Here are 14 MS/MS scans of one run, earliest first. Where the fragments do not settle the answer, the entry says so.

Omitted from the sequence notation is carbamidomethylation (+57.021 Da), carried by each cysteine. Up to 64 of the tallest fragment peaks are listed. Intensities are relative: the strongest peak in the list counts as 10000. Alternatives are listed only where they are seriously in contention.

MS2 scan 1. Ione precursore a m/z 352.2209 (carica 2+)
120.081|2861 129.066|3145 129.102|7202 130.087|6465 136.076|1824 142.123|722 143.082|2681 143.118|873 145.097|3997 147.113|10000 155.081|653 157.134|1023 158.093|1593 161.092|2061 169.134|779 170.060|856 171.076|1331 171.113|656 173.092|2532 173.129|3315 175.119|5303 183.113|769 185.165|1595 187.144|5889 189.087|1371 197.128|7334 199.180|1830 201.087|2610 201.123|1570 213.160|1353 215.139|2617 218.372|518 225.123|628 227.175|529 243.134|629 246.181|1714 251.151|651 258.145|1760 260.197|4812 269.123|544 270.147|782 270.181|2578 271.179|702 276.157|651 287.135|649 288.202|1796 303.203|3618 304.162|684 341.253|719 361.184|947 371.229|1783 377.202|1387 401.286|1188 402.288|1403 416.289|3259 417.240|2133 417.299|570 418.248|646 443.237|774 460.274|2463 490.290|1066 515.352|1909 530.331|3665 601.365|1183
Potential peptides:
- STVIGVK | 0.85
Chemical formula: C31H58N8O10
Bond coverage: 5 of 6
Peak labels: y1-H2O 129.102 | y1-NH3 130.087 | y1 147.113 | a2 161.092 | b2-H2O 171.076 | b2 189.087 | y2 246.181 | b3-H2O 270.147 | internal VIG 270.181 | y3 303.203 | internal TVIG 371.229 | y4 416.289 | y5 515.352

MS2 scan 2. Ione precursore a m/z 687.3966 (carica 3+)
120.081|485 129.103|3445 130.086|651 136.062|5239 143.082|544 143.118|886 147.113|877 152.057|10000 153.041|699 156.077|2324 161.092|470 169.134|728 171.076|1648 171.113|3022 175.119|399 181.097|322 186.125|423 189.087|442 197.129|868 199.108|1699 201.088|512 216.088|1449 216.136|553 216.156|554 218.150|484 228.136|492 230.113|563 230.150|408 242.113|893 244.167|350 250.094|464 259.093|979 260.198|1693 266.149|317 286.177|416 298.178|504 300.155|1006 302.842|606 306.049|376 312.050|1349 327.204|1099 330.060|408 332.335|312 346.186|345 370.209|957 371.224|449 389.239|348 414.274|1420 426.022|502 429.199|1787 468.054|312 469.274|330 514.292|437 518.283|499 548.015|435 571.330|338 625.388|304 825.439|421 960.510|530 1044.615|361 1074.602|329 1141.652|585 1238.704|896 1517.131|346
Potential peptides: unknown

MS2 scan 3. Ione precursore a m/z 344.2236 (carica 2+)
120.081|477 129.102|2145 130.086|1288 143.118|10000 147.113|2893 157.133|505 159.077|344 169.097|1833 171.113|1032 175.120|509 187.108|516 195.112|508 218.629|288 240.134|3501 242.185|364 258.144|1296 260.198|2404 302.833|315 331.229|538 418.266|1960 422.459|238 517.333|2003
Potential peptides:
- GIVSALK | 0.90
Chemical formula: C31H58N8O9
Bond coverage: 4 of 6
Peak labels: y1-H2O 129.102 | y1-NH3 130.086 | a2 143.118 | y1 147.113 | internal SA 159.077 | internal VS-H2O 169.097 | b2 171.113 | internal VS 187.108 | internal VSA-H2O 240.134 | a3 242.185 | internal VSA 258.144 | y2 260.198 | y4 418.266 | y5 517.333

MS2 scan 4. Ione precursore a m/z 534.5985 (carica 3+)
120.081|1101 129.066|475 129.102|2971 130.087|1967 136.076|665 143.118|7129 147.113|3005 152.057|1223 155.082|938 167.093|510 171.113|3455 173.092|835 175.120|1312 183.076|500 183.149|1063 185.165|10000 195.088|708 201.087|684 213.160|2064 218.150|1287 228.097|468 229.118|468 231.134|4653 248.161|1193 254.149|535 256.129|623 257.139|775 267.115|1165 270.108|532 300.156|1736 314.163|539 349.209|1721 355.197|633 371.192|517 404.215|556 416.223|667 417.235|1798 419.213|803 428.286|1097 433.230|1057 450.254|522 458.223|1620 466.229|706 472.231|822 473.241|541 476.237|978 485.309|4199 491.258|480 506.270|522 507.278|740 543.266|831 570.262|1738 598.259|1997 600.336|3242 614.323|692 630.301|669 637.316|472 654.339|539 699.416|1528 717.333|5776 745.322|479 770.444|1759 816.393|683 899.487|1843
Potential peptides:
- SSPPAASSSRDNNRR | 0.50
- AGEVAIRAMGGDYYK selected as M+1 | 0.15
Another sequence also explains some of the peaks.
Peak labels (top candidate): y1 175.120 | b12-H2O 2+ 570.262

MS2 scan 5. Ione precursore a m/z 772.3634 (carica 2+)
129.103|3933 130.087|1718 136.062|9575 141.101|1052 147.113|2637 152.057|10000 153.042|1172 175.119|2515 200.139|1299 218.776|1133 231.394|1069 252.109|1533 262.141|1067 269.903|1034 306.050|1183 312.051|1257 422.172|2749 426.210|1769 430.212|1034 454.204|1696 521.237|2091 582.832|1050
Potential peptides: no reliable match

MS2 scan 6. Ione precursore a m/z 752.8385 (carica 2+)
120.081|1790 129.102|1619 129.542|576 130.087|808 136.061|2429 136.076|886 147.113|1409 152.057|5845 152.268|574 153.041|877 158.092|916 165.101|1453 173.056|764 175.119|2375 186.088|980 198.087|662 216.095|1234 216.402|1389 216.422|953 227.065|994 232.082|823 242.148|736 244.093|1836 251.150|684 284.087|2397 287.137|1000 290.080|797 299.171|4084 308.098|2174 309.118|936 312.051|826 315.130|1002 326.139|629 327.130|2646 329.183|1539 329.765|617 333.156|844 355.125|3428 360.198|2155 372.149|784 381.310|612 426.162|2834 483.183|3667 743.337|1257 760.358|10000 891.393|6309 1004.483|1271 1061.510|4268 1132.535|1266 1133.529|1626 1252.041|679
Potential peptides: unidentified

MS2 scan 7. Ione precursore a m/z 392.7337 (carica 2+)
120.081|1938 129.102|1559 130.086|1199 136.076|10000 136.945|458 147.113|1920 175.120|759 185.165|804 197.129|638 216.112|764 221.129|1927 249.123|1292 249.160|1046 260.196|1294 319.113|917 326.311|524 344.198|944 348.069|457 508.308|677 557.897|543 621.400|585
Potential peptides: unassigned

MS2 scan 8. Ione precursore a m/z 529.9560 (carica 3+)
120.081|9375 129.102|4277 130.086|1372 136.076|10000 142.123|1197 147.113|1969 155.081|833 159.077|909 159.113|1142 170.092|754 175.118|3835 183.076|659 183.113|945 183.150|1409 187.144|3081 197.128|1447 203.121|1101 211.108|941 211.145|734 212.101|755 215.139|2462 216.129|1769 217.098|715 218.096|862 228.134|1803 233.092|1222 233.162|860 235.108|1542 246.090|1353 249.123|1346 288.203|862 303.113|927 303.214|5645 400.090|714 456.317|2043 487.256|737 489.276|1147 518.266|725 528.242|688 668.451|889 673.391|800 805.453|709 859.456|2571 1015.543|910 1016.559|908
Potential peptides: unassigned

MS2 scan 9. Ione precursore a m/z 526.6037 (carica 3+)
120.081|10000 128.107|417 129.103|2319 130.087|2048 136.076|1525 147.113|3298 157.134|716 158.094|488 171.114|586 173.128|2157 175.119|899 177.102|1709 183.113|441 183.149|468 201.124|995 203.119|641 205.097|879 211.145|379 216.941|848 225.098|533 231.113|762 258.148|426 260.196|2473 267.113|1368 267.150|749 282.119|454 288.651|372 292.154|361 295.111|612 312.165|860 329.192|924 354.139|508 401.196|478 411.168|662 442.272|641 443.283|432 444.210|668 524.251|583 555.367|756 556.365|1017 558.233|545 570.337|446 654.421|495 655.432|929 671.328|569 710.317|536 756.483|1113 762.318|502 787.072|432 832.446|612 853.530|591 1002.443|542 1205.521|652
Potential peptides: none found

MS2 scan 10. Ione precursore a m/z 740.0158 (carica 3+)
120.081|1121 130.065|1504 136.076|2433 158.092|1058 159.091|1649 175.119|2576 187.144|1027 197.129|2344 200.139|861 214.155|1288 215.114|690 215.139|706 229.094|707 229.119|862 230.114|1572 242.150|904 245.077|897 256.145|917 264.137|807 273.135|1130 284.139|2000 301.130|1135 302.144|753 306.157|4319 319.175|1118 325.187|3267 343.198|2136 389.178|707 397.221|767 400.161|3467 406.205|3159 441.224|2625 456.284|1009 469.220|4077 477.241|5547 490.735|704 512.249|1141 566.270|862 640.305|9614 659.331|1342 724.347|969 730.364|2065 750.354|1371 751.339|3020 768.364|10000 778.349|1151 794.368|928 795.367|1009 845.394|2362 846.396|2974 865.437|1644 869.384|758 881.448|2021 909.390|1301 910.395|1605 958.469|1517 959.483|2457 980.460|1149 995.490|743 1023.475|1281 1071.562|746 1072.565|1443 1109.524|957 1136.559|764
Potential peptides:
- PAHYPWLDENNIQYASSGR | 0.90
Chemical formula: C99H140N28O31
Bond coverage: 13 of 18
Peak labels: imm(Y) 136.076 | y1-NH3 158.092 | imm(W) 159.091 | y1 175.119 | internal IQ-CO 214.155 | y2-NH3 215.114 | internal NN 229.094 | internal LD 229.119 | internal IQ 242.150 | internal DE 245.077 | internal PW-CO 256.145 | internal HY-CO 273.135 | internal PW 284.139 | internal HY 301.130 | y3-NH3 302.144 | b3 306.157 | y3 319.175 | y4-NH3 389.178 | internal PWL 397.221 | y4 406.205 | y8 2+ 441.224 | b4 469.220 | y5 477.241 | b8 2+ 490.735 | internal PWLD 512.249 | b5 566.270 | y6 640.305 | y7-H2O 750.354 | y7-NH3 751.339 | y7 768.364 | b7 865.437 | y8 881.448 | b8 980.460 | y9 995.490 | precursor 2+ 1109.524
Probably mixed in: LTQLLDAGM[Oxidation]NVMR, charge 2, m/z 739.38; its peaks: b2 215.139 | b3 343.198 | b4 456.284 | y7 794.368 | y8 909.390 | b9 959.483

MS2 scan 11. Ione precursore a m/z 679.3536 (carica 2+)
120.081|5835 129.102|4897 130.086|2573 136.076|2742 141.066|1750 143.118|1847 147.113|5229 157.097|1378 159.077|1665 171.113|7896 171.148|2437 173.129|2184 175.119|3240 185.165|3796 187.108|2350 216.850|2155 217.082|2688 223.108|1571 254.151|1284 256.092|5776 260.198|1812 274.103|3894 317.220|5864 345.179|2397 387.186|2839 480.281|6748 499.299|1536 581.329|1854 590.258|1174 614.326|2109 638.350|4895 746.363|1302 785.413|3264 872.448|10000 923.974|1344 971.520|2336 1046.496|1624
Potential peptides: not identified

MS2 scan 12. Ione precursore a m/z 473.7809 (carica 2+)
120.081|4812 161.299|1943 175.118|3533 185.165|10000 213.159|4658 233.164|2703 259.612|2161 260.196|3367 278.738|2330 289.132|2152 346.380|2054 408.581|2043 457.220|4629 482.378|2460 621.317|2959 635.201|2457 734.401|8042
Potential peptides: none found

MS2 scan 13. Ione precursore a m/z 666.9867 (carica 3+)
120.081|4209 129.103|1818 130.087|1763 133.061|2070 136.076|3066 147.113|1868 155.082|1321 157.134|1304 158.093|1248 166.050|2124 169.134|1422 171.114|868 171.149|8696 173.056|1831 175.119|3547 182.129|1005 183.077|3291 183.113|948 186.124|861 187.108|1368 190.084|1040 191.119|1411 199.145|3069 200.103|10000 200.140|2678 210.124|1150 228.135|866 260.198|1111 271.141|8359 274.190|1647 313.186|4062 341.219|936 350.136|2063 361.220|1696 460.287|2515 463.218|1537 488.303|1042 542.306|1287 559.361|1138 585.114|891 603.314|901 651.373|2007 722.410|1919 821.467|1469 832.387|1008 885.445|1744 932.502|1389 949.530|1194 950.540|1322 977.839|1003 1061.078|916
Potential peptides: not identified

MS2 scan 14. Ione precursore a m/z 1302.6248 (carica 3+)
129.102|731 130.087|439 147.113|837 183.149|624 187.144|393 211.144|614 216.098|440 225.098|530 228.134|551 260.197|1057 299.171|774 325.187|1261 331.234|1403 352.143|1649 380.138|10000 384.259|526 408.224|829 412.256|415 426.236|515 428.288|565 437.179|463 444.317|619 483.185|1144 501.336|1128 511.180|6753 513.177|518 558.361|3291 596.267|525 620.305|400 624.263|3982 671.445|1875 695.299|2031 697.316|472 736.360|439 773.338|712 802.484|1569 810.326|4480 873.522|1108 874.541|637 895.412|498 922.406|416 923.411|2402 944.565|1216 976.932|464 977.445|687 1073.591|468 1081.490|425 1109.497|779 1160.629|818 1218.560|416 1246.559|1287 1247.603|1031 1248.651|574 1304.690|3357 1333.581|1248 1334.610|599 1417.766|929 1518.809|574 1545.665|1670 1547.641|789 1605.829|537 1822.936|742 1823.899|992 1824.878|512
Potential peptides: unassigned

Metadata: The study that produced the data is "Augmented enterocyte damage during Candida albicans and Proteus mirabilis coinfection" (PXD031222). The study's record names Candida albicans and Proteus mirabilis HI4320. The sample was digested using trypsin. Instrument = Q Exactive HF.